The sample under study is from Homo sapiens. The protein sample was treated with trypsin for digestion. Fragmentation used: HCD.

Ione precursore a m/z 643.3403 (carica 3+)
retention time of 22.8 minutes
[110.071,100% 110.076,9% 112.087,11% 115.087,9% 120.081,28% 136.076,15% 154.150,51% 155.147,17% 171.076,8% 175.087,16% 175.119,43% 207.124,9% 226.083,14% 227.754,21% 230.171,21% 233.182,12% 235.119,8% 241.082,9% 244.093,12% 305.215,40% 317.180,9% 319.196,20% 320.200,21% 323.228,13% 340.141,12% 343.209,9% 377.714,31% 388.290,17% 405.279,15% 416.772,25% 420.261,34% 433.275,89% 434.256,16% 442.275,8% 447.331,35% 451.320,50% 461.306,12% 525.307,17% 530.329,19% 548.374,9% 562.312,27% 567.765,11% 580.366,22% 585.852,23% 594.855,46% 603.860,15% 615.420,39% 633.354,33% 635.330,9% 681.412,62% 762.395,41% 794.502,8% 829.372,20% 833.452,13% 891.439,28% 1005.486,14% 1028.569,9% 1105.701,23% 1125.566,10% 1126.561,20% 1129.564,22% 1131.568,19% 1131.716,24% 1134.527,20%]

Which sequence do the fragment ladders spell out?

Precursor at m/z 643.3403 and 3+, hence neutral mass 1926.999 Da.

The y ladder begins at 19.018 (water plus a proton) and is read from the C-terminus:
y1 451.320: +432.302 = K(+304.21)
y2 580.366: +129.046 = E
y3 681.412: +101.046 = T
y4 794.502: +113.090 = L/I
Beyond the last y ion, up to the whole peptide (MH+): 1133.50 = an unread stretch

Here is the b series, read from the N-terminus and starting from a proton (1.007):
b1 433.275: +432.268 = Q with the terminal +304.21
b2 562.312: +129.037 = E
b3 633.354: +71.042 = A
b4 762.395: +129.041 = E
b5 891.439: +129.044 = E
b6 1005.486: +114.047 = N
b7 1134.527: +129.041 = E

(tmtpro)-QEAEENEITEK(tmtpro), calculated mass 1927.003 Da, is the peptide that was matched. These steps cannot tell L from I.

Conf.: 0.99
Identified fragments:
b1 433.275
y3 681.412
y1 451.320
b4 762.395
intact tag 305.215
b3 633.354
b5 891.439
b2 562.312
y2 580.366
b7 1134.527
a1 405.279
b6 1005.486
y4 794.502